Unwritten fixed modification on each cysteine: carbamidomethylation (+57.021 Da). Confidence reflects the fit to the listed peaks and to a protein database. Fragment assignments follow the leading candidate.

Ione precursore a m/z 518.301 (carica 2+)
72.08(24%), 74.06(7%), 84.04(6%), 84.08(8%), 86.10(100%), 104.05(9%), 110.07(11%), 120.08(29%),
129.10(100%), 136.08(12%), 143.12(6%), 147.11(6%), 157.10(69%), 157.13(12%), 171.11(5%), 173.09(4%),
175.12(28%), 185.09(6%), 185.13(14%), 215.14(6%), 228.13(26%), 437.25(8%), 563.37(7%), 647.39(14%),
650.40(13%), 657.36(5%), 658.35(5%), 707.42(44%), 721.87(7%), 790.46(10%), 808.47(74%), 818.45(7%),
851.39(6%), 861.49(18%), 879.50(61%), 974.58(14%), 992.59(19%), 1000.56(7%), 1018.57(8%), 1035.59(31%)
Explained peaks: 74.06 imm T, 84.08 imm K-NH3, 86.10 imm L/I, 120.08 imm F, 129.10 a1, 157.10 b1, 173.09 int. AT, 175.12 y1, 228.13 b2, 563.37 y4, 650.40 y5, 707.42 y6, 790.46 y7-H2O, 808.47 y7, 879.50 y8, 1035.59 p
Rank 1: (+43.01)-IATGSFLKR
Confidence in the match: probable
Modified residues: carbamylation on the N-terminus
Backbone bonds with an ion: 6 of 8
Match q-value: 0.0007
Protein's organism: Nematostella vectensis
Neutral mass: 1034.587 Da
Stretches of unproven order: F6-K8

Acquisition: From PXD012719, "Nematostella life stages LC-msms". Species: Nematostella vectensis. The protease used was trypsin. Which instrument? Q Exactive. Multiply charged fragments may be listed at their singly charged m/z, since the data were charge-deconvoluted.